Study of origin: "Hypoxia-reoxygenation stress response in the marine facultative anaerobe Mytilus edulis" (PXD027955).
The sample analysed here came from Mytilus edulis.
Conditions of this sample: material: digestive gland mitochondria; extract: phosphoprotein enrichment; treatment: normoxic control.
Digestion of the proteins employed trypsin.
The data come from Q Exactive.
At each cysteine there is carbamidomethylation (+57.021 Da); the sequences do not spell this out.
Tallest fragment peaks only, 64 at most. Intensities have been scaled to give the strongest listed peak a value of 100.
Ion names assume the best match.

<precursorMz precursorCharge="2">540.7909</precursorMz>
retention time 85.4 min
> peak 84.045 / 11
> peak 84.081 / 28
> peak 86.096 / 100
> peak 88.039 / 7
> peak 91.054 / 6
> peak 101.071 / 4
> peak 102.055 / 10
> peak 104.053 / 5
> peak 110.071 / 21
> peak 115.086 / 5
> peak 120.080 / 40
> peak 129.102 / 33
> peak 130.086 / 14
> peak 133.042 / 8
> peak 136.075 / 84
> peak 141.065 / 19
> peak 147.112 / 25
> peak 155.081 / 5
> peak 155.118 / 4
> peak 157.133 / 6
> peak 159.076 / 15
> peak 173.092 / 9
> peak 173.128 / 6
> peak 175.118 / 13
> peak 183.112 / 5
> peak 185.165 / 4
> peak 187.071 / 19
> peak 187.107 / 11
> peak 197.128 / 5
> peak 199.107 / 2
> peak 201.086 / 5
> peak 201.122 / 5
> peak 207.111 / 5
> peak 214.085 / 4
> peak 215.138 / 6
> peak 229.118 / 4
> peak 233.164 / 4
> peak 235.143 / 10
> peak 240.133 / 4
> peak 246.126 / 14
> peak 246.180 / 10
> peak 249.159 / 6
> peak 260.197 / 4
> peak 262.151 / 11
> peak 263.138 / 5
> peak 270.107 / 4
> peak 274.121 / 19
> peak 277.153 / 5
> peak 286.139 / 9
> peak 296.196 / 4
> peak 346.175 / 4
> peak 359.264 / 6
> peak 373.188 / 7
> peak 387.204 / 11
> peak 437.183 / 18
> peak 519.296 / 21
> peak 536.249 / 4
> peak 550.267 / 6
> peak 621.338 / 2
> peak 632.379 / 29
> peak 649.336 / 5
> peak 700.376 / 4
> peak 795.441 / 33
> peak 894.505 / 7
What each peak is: y1 +K (147.112), y2 +V (246.180), y3 +L (359.264), y4 +C (519.296), y5 +L (632.379), y6 +Y (795.441), y7 +V (894.505), b2 +AD (187.071), b3 +V (286.139), y1-H2O (129.102), y1-NH3 (130.086), a2 (159.076), int VY-CO (235.143), int LC-CO (246.126), int YL-CO (249.159), int VY (263.138), int LC (274.121), int YL (277.153), int CLV (373.188), int LCL (387.204), int YLC (437.183), int VYLC (536.249), int YLCL (550.267), immonium K-NH3 (84.081), immonium L/I (86.096), immonium D (88.039), immonium C(cam) (133.042), immonium Y (136.075)
Sequence: ADVYLCLVK
Confidence: 99%
PTMs: only the fixed ones | Chemical formula: C49H81N11O14S | Monoisotopic mass: 1079.5685 Da | Precursor mass error: -1.2 ppm | Explained intensity: 67% | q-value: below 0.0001 | Measured neutral mass: 1079.567 Da